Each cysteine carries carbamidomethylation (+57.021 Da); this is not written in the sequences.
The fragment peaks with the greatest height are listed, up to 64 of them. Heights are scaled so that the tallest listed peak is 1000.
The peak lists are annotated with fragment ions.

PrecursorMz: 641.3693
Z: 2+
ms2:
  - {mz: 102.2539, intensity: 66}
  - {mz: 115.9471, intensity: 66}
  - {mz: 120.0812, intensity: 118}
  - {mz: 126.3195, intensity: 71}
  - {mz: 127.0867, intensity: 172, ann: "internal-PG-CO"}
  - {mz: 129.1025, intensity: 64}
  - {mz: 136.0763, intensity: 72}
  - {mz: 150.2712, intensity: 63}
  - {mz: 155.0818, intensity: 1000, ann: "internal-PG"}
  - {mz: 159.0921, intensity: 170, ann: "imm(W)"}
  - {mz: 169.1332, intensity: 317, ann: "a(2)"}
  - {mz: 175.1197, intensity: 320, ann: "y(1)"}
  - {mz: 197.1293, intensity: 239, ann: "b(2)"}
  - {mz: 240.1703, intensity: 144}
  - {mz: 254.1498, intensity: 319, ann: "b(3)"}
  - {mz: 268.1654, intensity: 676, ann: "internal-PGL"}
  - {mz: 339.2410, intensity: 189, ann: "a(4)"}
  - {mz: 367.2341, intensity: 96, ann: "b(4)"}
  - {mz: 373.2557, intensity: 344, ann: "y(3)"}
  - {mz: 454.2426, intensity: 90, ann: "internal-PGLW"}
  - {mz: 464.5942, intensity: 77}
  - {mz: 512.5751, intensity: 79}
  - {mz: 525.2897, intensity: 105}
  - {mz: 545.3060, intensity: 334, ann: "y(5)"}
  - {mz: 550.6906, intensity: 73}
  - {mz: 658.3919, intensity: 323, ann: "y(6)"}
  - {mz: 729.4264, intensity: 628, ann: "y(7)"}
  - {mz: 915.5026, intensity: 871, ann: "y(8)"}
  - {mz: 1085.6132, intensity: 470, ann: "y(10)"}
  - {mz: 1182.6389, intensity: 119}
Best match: VPGLWAIGDVVR (99%)
Modified residues: none
Chemical formula: C60H96N16O15
Monoisotopic mass: 1280.7241 Da
Error: -0.0 ppm
Backbone bonds with an ion: 8 of 11
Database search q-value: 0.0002
Organism: Cupriavidus necator

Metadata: Sample organism: Cupriavidus necator H16. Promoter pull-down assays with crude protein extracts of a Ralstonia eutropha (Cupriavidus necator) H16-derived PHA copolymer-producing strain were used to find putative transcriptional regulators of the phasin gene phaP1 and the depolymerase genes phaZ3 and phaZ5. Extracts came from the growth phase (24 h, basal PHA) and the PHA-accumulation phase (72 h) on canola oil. The sample: strain: Re2058/pCB113 (derived from H16); material: promoter pull-down eluate from crude protein extract; medium: mineral salts medium with canola oil and urea; treatment: promoter DNA pull-down. Protease used: trypsin. What were the spectra measured on? Q Exactive HF. Charge deconvolution was applied to those fragments whose charge was readable.